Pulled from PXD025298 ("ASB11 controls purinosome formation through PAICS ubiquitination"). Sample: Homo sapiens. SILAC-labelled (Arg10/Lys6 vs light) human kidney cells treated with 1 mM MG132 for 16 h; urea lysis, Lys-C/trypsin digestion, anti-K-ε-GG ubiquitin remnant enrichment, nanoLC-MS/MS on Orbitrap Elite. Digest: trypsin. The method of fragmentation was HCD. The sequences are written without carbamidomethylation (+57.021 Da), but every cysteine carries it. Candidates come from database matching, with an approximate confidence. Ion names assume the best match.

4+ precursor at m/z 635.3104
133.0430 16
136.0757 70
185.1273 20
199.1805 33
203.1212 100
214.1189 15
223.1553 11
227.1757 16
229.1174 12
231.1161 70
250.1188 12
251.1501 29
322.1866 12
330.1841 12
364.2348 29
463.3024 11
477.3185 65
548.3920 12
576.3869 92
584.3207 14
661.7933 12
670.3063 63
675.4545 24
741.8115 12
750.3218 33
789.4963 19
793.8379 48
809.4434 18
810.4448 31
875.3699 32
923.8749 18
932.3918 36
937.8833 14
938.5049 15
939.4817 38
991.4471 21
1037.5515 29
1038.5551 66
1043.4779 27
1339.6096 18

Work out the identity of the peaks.
185.1273 (y1), 322.1866 (y2), 584.3207 (y4), 991.4471 (y7), 1339.6096 (y10), 670.3063 (y10^2+), 750.3218 (y11^2+), 793.8379 (y12^2+), 875.3699 (y13^2+), 932.3918 (y14^2+), 251.1501 (b2), 364.2348 (b3), 477.3185 (b4), 576.3869 (b5), 675.4545 (b6), 789.4963 (b7), 661.7933 (y10-NH3^2+), 741.8115 (y11-NH3^2+), 923.8749 (y14-NH3^2+), 223.1553 (a2), 548.3920 (a5), 199.1805 (int. LI-CO), 214.1189 (int. VN), 227.1757 (int. LI), 133.0430 (imm. C(cam)), 136.0757 (imm. Y)

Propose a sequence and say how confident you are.
HLILVVNYSCPNHYEDYVHR(+10)
Confidence in the match: near certain, 99%

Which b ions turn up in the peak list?
b2, b3, b4, b5, b6 and b7.

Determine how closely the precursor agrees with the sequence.
The m/z should be 635.3110 in theory, so the error is -1.0 ppm.

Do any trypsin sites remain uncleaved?
None present.

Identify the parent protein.
Probable ATP-dependent RNA helicase DDX46 (DDX46, Q7L014), residues 687 to 706.